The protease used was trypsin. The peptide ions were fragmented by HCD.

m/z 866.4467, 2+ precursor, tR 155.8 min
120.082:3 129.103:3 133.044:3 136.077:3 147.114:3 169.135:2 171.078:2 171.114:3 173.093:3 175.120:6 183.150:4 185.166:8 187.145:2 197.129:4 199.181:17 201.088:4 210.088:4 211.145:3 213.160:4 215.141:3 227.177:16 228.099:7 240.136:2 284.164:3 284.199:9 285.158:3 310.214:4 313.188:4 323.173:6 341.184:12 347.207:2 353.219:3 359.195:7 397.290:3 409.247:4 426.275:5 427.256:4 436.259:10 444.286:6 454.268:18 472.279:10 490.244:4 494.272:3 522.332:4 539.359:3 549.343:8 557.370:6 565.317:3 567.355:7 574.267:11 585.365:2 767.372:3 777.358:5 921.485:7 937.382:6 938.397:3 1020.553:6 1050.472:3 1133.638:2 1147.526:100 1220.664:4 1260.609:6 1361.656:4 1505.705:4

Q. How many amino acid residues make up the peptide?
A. Residue count: 15.

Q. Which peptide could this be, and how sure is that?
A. LLGSTIPLC(+57.02)SAQ(+0.98)WER (almost certain, 99%)

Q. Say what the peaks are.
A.
ion	m/z
immonium C(cam)	133.044
internal LG	171.114
internal AQ(+0.98)-CO	173.093
y1+	175.120
internal IP-CO	183.150
internal TI-CO	187.145
internal TI-H2O	197.129
a2+	199.181
internal AQ(+0.98)	201.088
internal IP	211.145
internal TI	215.141
b2+	227.177
b3+	284.199
b4-H2O+	353.219
internal LGST	359.195
a5+	444.286
b5-H2O+	454.268
b5+	472.279
y3+	490.244
a6+	557.370
b6-H2O+	567.355
y9++	574.267
b6+	585.365
y6+	777.358
y7+	937.382
y8+	1050.472
y9+	1147.526
y10+	1260.609
y11+	1361.656
y13+	1505.705

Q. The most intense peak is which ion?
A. m/z: 1147.526 | Ion: y9+ | Description: the last 9 residues (PLCSAQWER), charge 1+

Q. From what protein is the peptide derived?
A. Carnitine O-palmitoyltransferase 1, liver isoform (CPT1A, P50416), residues 296 to 310.